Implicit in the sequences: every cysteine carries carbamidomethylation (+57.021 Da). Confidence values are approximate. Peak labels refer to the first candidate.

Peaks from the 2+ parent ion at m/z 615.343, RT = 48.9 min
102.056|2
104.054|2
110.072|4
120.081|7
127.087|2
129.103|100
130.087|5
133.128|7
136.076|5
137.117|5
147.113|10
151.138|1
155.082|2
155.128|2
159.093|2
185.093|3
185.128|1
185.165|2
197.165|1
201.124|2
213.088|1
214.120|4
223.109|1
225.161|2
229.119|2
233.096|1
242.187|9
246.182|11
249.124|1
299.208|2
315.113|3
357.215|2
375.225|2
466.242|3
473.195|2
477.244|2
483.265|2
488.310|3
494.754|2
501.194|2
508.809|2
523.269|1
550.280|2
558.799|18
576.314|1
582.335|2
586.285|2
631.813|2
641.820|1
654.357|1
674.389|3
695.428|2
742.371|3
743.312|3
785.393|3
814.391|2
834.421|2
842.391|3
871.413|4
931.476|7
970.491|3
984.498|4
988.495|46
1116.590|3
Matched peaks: 147.113 -> y1, 246.182 -> y2, 375.225 -> y3, 488.310 -> y4, 674.389 -> y5, 834.421 -> y6, 931.476 -> y7, 466.242 -> y7^2, 988.495 -> y8, 494.754 -> y8^2, 1116.590 -> y9, 558.799 -> y9^2, 242.187 -> b2, 299.208 -> b3, 742.371 -> b6, 984.498 -> b8, 129.103 -> y1-H2O, 130.087 -> y1-NH3, 357.215 -> y3-H2O, 970.491 -> y8-H2O, 550.280 -> y9-NH3^2, 225.161 -> b2-NH3, 127.087 -> int(GP-CO), 155.082 -> int(GP), 201.124 -> int(EV-CO), 229.119 -> int(EV), 315.113 -> int(GPC), 501.194 -> int(GPCW), 102.056 -> immonium E, 159.093 -> immonium W
Rank 1: IKGPCWLEVK
Conf.: very strong, 99%
Modified residues: only the fixed ones
Bond coverage: 9 of 9
Protein match: DNA polymerase alpha catalytic subunit (POLA1, P09884)
Measured neutral mass: 1228.671 Da
Order not shown by the fragments: none

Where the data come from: The sample was prepared from Homo sapiens. Conditions of this sample: extract: whole proteome; method: triplex SILAC (light/medium/heavy), basic reversed-phase fractionation, Q Exactive; silac mix: light DMSO, medium lenalidomide 1 uM, heavy lenalidomide 10 uM; fraction: 13. The sample was digested using trypsin. Dissociation method: HCD.